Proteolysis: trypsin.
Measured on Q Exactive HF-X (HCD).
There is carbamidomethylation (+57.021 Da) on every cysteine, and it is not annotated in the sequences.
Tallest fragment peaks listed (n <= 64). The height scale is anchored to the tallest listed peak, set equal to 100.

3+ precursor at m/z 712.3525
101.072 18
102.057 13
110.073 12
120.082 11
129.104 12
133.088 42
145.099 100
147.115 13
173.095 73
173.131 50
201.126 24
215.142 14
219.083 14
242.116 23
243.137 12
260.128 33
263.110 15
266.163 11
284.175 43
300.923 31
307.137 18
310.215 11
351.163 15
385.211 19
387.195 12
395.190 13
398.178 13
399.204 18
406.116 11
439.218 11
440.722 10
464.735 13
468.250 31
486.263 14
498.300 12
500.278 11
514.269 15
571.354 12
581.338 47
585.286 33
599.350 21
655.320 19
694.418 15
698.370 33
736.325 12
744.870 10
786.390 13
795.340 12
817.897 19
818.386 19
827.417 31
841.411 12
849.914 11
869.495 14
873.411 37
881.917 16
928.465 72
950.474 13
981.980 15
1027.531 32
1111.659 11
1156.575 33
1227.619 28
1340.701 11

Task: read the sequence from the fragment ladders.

Charge 3+ and m/z 712.3525 put the neutral mass of the precursor at 2134.036 Da.

From a start of water plus a proton (19.018), the y ions read from the C-terminal end:
y1 147.115: +128.097 = K
y2 284.175: +137.060 = H
y3 399.204: +115.029 = D
y4 585.286: +186.082 = W
y5 698.370: +113.084 = L/I
y6 827.417: +129.047 = E
y7 928.465: +101.048 = T
y8 1027.531: +99.066 = V
y9 1156.575: +129.044 = E
y10 1227.619: +71.044 = A
y11 1340.701: +113.082 = L/I
Delta (MH+ - last y): 794.34 = a gap, left open

The b series is read from the N-terminus and starts from a proton (1.007):
b2 173.095: +172.088 = tentatively A + T, order unknown
b3 260.128: +87.033 = S
b(n) 795.340: +535.212 = a gap, left open

These steps get as far as <172.088>S<535.212>LAEVTELWDHK, leaving the gaps open. Leu and Ile weigh the same, so both are written L.

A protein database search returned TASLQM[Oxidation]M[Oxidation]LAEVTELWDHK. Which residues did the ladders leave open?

TA weighs 172.085, for the gap of 172.088.
LQM[Oxidation]M[Oxidation] weighs 535.213, for the gap of 535.212.
Total: 2134.007 Da calculated, 2134.036 Da from the precursor.

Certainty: 99%
Fragment ions: 101.072 (imm. Q), 102.057 (imm. E), 110.073 (imm. H), 129.104 (y1-H2O), 145.099 (a2), 147.115 (y1), 173.095 (b2), 173.131 (internal-SL-CO), 201.126 (internal-SL), 215.142 (internal-EL-CO), 242.116 (b3-H2O), 243.137 (internal-EL), 260.128 (b3), 266.163 (y2-H2O), 284.175 (y2), 399.204 (y3), 464.735 (y7++), 514.269 (y8++), 585.286 (y4), 698.370 (y5), 795.340 (b7), 817.897 (y13++), 827.417 (y6), 873.411 (y14-NH3++), 881.917 (y14++), 928.465 (y7), 981.980 (y16++), 1027.531 (y8), 1156.575 (y9), 1227.619 (y10), 1340.701 (y11)